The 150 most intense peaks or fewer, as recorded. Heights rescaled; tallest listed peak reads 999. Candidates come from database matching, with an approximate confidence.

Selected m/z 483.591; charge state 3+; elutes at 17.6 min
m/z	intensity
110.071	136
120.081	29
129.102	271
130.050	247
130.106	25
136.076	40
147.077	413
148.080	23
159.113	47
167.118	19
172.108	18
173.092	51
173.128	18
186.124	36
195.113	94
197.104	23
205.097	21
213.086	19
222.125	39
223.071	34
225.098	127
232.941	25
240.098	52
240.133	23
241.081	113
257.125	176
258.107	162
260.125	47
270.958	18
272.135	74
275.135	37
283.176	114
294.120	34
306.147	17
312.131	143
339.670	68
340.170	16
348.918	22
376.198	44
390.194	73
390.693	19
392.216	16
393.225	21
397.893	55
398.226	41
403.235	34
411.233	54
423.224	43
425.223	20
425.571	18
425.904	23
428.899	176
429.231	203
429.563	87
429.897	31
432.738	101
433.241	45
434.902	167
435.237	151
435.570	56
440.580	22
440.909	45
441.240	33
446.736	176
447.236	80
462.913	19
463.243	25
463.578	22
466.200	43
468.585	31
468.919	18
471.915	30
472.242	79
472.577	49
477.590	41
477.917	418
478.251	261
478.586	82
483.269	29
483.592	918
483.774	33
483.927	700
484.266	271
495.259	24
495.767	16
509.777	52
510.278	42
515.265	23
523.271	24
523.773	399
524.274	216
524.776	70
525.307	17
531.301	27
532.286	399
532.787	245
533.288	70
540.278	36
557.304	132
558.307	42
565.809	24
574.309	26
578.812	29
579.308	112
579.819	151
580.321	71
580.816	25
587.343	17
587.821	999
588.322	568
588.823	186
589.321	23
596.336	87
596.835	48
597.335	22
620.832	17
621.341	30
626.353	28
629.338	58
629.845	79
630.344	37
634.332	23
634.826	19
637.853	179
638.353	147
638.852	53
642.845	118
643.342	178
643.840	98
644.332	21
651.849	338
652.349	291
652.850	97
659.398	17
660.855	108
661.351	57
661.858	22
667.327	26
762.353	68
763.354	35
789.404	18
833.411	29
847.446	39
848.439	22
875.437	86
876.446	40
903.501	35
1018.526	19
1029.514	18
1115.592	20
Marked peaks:
147.077	y1+ +Q
275.135	y2+ +Q
403.235	y3+ +K
557.304	y5+ +PG
272.135	b2+ +RD
339.670	b5++ +YSR
390.194	b6++ +T
446.736	b7++ +I
495.259	b8++ +P
523.773	b9++ +G
587.821	b10++ +K
651.849	b11++ +Q
130.050	y1-NH3+
257.125	y2-H2O+
258.107	y2-NH3+
540.278	y5-NH3+
762.353	b6-NH3+
875.437	b7-NH3+
1029.514	b9-NH3+
515.265	b9-NH3++
578.812	b10-H2O++
579.308	b10-NH3++
642.845	b11-H2O++
643.342	b11-NH3++
477.590	p-H2O+++
477.917	p-NH3+++
483.592	p+++
186.124	int GK
283.176	int PGK
411.233	int PGKQ
136.076	Y immonium
148.080	y1+ 13C
340.170	b5++ 13C
390.693	b6++ 13C
447.236	b7++ 13C
478.251	p-NH3+++ 13C
478.586	p-NH3+++ 13C2
483.927	p+++ 13C
524.274	b9++ 13C
524.776	b9++ 13C2
558.307	y5+ 13C
588.322	b10++ 13C
588.823	b10++ 13C2
589.321	b10++ 13C3
643.840	b11-NH3++ 13C
652.349	b11++ 13C
652.850	b11++ 13C2
763.354	b6-NH3+ 13C
876.446	b7-NH3+ 13C
Proposed peptide: RDYSRTIPGKQQ
Estimated confidence: 0.99
PTMs: none; Formula: C61H101N21O20; Calculated mass: 1447.7532 Da; Cleavages seen: 8 of 11; Protein match: T-complex protein 1 subunit eta (CCT7, Q99832); Location: 421-432; Order not shown by the fragments: R1-D2, Y3-R5

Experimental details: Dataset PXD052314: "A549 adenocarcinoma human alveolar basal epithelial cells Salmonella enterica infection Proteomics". Species in the dataset: Escherichia coli and Homo sapiens. Conditions of this sample: strain: A549; material: cells. No digest: the peptides were measured without adding a protease. These are HCD spectra acquired on Orbitrap Exploris 480.